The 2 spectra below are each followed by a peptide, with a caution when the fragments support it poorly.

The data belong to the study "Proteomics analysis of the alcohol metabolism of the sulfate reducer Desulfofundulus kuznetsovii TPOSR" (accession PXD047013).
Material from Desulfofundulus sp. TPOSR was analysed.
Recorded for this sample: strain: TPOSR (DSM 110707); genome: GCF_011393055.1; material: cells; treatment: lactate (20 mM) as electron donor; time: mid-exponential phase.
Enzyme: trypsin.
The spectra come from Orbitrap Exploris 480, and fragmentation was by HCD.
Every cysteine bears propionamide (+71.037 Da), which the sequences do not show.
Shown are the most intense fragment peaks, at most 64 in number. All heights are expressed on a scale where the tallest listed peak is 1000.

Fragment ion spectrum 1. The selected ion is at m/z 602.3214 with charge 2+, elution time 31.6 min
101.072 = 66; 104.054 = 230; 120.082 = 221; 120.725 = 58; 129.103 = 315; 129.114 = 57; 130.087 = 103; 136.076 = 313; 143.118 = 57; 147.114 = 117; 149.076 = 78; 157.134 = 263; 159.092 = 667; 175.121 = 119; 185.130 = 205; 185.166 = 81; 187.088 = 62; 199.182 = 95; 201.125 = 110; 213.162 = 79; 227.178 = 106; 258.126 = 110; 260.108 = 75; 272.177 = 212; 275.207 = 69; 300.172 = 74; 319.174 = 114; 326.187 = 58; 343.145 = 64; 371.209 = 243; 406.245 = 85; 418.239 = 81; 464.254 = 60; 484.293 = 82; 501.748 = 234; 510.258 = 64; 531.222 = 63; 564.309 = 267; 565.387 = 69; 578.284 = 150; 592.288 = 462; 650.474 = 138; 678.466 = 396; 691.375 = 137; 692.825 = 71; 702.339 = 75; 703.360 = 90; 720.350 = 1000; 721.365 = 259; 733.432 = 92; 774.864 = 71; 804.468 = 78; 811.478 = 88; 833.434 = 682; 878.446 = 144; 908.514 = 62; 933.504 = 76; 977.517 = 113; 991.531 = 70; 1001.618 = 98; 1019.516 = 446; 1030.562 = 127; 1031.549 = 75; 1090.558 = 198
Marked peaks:
720.350 y6+
833.434 y7+
159.092 Imm-W
592.288 y5+
1019.516 y8+
157.134 a2+
371.209 b3+
501.748 y8-NH3++
272.177 int WI-CO
185.130 b2+
1090.558 y9+
175.121 y1+
319.174 y3+
258.126 int AW
484.293 b4+
418.239 y4+
702.339 y6-H2O+
300.172 int WI
101.072 Imm-Q
510.258 y8++
129.114 Imm-R
Ranking:
  IAWIQCVGSR: 50%
  IAWLQCVGSR: 50%
I/L variants: identical fragment masses.
Likely interfering peptide: VVRPIIPPELLNSTTR (3+, m/z 602.36): b5+ 565.387, b6+ 678.466, y6+ 691.375, y8+ 933.504, b9+ 1001.618, y9+ 1030.562

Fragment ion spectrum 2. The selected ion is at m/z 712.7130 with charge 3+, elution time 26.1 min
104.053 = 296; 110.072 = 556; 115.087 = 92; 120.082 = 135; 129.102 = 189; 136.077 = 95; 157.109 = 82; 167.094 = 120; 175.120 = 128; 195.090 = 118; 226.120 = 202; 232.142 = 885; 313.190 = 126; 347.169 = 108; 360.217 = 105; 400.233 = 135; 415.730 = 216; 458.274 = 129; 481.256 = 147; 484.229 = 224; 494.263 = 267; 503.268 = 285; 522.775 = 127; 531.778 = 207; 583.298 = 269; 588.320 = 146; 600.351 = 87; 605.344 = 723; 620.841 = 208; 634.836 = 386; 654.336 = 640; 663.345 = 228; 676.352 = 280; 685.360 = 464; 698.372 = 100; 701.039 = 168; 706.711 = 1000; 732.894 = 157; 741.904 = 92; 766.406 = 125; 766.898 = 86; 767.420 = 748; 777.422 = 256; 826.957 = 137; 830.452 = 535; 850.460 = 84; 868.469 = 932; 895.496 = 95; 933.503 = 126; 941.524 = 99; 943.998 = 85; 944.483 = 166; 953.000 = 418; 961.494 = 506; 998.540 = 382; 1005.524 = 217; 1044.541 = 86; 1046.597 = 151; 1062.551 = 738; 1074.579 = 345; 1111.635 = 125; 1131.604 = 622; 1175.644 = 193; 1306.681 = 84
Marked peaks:
706.711 parent-H2O+++
868.469 y8+
232.142 y2+
767.420 y7+
1062.551 y10+
605.344 b5+
654.336 y6+
1131.604 b10+
110.072 Imm-H
830.452 b7+
961.494 b8+
685.360 b12++
953.000 b17++
634.836 b11++
1074.579 b9+
104.053 Imm-M
503.268 y9++
676.352 b12-H2O++
583.298 y5+
494.263 y9-H2O++
777.422 b14++
484.229 y4+
1005.524 y9+
415.730 b7++
531.778 y10++
226.120 int PQ
1175.644 y11+
732.894 b13-H2O++
481.256 b8++
588.320 y11++
826.957 b15++
120.082 Imm-F
458.274 b4+
175.120 y1+
522.775 y10-H2O++
933.503 a8+
167.094 int GH-CO
195.090 int GH
347.169 y3+
741.904 b13++
1044.541 y10-H2O+
943.998 b17-H2O++
1306.681 y12+
850.460 y8-H2O+
157.109 y1-H2O+
Ranking:
  RSTIFPQMIGHTLAVHDGR: 50%
  RSTIFPQMIGHTIAVHDGR: 50%
I/L variants: identical fragment masses.